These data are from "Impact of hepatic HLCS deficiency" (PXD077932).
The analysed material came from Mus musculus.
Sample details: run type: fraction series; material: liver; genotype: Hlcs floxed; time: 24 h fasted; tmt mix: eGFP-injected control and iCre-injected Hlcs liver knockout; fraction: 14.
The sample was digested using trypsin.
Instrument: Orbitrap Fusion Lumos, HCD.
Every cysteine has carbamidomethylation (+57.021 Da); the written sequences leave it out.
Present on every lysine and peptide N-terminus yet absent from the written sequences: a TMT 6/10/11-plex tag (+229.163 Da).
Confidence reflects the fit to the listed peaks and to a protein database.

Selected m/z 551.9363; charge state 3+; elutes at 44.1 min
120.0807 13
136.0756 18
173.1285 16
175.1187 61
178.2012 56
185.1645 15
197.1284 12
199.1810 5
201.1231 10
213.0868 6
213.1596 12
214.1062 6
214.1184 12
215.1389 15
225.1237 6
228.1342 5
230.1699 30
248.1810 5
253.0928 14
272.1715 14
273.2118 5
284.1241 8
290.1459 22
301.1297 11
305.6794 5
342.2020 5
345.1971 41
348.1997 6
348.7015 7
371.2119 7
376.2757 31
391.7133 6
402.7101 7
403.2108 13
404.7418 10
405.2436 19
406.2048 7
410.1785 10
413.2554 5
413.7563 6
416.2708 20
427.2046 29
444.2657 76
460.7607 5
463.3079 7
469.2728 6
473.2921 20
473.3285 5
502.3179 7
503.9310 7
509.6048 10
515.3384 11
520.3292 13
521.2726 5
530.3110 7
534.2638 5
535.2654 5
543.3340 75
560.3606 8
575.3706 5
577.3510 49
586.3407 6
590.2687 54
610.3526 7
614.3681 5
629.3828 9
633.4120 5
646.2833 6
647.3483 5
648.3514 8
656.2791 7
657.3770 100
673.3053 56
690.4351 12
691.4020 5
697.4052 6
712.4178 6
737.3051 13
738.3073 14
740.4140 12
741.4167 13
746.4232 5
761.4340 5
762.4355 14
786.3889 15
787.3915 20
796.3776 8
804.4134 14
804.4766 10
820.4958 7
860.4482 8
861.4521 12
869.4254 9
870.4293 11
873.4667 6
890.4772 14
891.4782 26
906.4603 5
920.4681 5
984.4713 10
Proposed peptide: DVVNM(+15.99)LM(+15.99)YHDR
Reliability: near certain
Modifications: oxidation on M5 and oxidation on M7 | Formula: C67[13C]4H113N18[15N]O22S2 | Share of listed intensity explained: 46% | Bond coverage: 10 of 10 | Source protein: Glycogen phosphorylase, brain form (Pygb, Q8CI94) | Species: Mus musculus | Measured neutral mass: 1652.787 Da
Peak identities:
b4: 657.3770
b2: 444.2657
b3: 543.3340
y1: 175.1187
y5-CH4SO: 673.3053
y4: 590.2687
b1: 345.1971
cleaved tag: 230.1699
y3: 427.2046
y2: 290.1459
a2: 416.2708
b5-NH3: 787.3915
Y immonium: 136.0756
y6-CH4SO: 786.3889
b5: 804.4134
y5: 737.3051
b5-CH4SO: 740.4140
a3: 515.3384
y3-NH3: 410.1785
a4: 629.3828
y3++: 214.1062